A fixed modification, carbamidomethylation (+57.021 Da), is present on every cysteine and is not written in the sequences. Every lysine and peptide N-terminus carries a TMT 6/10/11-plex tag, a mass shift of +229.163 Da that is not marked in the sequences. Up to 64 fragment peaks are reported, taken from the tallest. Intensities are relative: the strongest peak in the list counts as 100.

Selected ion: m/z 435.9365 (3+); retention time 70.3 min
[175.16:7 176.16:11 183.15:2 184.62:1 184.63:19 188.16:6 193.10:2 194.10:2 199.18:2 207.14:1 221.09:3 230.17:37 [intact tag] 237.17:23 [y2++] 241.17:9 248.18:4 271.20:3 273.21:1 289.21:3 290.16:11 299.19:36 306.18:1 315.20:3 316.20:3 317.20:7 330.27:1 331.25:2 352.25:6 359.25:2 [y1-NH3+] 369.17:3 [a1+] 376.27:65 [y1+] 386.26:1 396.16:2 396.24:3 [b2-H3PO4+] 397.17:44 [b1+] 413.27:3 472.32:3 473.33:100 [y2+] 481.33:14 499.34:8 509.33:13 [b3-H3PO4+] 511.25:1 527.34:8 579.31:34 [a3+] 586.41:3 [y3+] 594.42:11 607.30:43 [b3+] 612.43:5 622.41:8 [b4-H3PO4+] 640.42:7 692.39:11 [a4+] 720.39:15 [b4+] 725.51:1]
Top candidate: S[Phospho]PILLPK
Conf.: 0.99
Next best: none found
Molecular formula: C53[13C]8H107N10[15N]2O16P | Theoretical neutral mass: 1304.7875 Da | Protein: Protein bicaudal D homolog 2 (BICD2, Q8TD16) | Position in protein: 582-588 | Residues the ladder does not order: P2-I3

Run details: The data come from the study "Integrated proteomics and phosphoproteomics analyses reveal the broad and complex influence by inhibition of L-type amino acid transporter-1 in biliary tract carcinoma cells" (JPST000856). Taxonomy: Homo sapiens. Sample details: strain: KKU-213; material: biliary tract cancer cells; extract: IMAC phosphopeptide enrichment. Proteolytic enzyme: trypsin. Data acquired on Q Exactive.